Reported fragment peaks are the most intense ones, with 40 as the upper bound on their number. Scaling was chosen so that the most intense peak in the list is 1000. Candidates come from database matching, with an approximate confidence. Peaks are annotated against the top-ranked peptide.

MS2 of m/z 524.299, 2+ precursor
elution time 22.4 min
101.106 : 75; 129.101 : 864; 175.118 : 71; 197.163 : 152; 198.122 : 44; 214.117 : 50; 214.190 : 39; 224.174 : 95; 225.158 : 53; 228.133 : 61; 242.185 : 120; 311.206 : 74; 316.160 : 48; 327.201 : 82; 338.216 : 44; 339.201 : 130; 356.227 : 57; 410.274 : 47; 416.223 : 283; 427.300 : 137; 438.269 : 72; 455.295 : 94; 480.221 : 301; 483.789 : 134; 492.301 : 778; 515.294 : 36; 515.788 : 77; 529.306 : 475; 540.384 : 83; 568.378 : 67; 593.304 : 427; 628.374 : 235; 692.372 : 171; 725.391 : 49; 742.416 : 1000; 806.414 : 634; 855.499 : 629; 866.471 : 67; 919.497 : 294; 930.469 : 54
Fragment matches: 175.118 y1 +R | 480.221 y4 +GTM(+15.99) | 593.304 y5 +I | 692.372 y6 +V | 806.414 y7 +N | 919.497 y8 +L | 242.185 b2 +KL | 356.227 b3 +N | 455.295 b4 +V | 568.378 b5 +I | 416.223 y4-64 | 529.306 y5-64 | 628.374 y6-64 | 742.416 y7-64 | 855.499 y8-64 | 224.174 b2-18 | 225.158 b2-17 | 338.216 b3-18 | 339.201 b3-17 | 438.269 b4-17 | 101.106 a1 | 214.190 a2 | 427.300 a4 | 540.384 a5 | 492.301 precursor-64^2 | 515.294 precursor-18^2 | 515.788 precursor-17^2 | 327.201 int LNV
Sequence: KLNVIGTM(+15.99)R 0.99
Elemental formula: C44H82N14O13S | Calculated monoisotopic mass: 1046.5907 Da | Intensity explained: 80% | Bond coverage: 6 of 8 | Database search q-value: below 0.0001 | Species: Flavobacterium johnsoniae | Precursor neutral mass: 1046.583 Da | Residues whose order the peaks leave open: G6-M8

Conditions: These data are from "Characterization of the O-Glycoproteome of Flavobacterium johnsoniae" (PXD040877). Organism: Flavobacterium johnsoniae UW101. Conditions of this sample: strain: UW101; material: soluble fraction; extract: SDS-PAGE gel bands, trypsin digest. Digestion: trypsin. Tandem mass spectra were obtained on Orbitrap Fusion Lumos.